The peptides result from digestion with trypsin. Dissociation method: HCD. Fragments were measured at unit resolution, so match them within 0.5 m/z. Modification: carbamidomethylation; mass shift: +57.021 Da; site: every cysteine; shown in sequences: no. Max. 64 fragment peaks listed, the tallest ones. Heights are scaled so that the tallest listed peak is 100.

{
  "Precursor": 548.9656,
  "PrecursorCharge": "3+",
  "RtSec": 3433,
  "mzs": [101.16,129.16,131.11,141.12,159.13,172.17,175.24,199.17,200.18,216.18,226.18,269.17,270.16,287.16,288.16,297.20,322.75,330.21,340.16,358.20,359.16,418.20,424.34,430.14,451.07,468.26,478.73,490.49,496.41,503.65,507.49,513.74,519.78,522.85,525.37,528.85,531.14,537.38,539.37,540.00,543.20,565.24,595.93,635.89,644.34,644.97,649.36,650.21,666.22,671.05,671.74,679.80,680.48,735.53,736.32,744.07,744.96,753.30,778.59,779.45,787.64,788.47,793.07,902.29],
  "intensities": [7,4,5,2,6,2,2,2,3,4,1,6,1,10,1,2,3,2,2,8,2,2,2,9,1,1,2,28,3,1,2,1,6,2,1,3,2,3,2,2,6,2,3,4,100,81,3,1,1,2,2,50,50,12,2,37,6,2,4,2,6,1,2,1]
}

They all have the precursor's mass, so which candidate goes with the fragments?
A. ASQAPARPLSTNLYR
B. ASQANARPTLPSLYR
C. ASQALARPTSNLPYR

Answer: A

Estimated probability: 99%
Fragment matches: 644.34 (y(11)++) | 679.80 (y(12)++) | 744.07 (y(13)++) | 490.49 (b(10)++) | 287.16 (b(3)) | 430.14 (y(11)+++) | 358.20 (b(4)) | 543.20 (p-H2O+++) | 269.17 (b(3)-H2O) | 159.13 (b(2)) | 787.64 (y(14)++) | 131.11 (a(2)) | 595.93 (y(10)++) | 649.36 (y(5)-NH3) | 141.12 (b(2)-H2O) | 359.16 (b(4) iso1) | 650.21 (y(5)-NH3 iso1)